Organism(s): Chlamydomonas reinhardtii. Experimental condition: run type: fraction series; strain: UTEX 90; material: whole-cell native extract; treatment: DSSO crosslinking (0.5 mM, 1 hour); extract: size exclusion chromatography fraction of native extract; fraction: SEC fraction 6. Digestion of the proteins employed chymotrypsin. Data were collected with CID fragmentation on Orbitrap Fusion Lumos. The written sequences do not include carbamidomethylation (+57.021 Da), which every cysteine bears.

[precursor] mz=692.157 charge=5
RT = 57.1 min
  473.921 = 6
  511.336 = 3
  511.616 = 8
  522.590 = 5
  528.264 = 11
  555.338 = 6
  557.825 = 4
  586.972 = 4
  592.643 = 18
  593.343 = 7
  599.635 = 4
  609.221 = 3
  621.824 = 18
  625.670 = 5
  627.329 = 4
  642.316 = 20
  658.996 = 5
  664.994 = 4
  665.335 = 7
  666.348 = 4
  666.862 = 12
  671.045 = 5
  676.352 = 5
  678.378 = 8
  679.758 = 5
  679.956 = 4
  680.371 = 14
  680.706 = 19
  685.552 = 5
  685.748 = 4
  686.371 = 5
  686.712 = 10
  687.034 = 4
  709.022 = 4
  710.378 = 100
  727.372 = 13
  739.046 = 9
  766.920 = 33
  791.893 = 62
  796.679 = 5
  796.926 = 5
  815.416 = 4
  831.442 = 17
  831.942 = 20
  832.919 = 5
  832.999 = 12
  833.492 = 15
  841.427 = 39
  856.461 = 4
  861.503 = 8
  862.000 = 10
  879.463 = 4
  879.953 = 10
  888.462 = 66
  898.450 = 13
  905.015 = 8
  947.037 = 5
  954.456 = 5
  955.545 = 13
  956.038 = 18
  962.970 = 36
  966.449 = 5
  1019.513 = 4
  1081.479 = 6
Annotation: 710.378 y12 2+; 888.462 y15 2+; 791.893 b13 2+; 841.427 b14 2+; 962.970 b16 2+; 766.920 y13 2+; 642.316 b16 3+; 831.942 y14 2+ 13C; 592.643 y15 3+; 621.824 b10 2+; 831.442 y14 2+; 727.372 b12 2+; 898.450 b15 2+; 666.862 y11 2+; 528.264 b13 3+; 879.953 y15-NH3 2+; 739.046 y19 3+; 678.378 y12-CH4SO 2+; 511.616 y13 3+; 593.343 y10 2+; 473.921 y12 3+; 625.670 y16 3+; 832.919 b14-NH3 2+; 954.456 b16-NH3 2+; 879.463 y15-H2O 2+; 1019.513 b17 2+; 709.022 b18 3+; 856.461 y15-CH4SO 2+; 557.825 y9 2+
Interpretation: NCGLRKVWLDPNEVNEISM(ox)ANSRQNVRKL
Match probability: 0.90
Mods: oxidation on M19
Share of listed intensity explained: 70%
Bond coverage: 10 of 28
Source protein: Ribosomal protein L19 (CHLRE_02g075700v5, A8IA18)
Position in protein: 16-44
Stretches of unproven order: N1-D10, P11-N12, N21-L29